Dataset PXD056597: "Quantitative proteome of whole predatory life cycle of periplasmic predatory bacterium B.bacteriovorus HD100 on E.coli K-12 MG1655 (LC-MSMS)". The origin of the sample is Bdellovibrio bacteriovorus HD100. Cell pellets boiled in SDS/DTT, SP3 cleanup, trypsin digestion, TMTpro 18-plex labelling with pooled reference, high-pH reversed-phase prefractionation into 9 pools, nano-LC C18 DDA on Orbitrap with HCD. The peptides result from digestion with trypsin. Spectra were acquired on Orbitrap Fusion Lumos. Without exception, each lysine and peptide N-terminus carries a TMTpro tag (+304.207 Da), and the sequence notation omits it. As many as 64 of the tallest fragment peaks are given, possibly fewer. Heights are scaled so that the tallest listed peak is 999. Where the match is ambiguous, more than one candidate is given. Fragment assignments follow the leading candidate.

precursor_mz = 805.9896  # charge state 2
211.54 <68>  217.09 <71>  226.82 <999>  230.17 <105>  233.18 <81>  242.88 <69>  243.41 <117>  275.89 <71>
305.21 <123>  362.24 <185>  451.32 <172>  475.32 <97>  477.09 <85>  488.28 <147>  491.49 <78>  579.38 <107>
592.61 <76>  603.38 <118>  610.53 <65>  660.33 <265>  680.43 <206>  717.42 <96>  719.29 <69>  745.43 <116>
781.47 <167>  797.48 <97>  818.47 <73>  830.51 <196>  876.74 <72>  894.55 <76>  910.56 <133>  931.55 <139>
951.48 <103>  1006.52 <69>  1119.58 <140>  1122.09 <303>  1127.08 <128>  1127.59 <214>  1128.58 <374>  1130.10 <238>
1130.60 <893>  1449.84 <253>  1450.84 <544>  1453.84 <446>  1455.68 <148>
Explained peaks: [(451.32, "y1"), (579.38, "y2"), (680.43, "y3"), (781.47, "y4"), (894.55, "y5"), (362.24, "b1"), (475.32, "b2"), (603.38, "b3"), (717.42, "b4"), (830.51, "b5"), (931.55, "b6"), (797.48, "parent-NH3^2+"), (305.21, "cleaved tag")]
Call: GLQNLTTQK - 0.99
PTMs: only the fixed ones | Calculated monoisotopic mass: 1609.9649 Da | Share of listed intensity explained: 21% | Backbone bonds with an ion: 8 of 8 | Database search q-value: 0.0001 | Protein's organism: Bdellovibrio bacteriovorus | Residues whose order the peaks leave open: none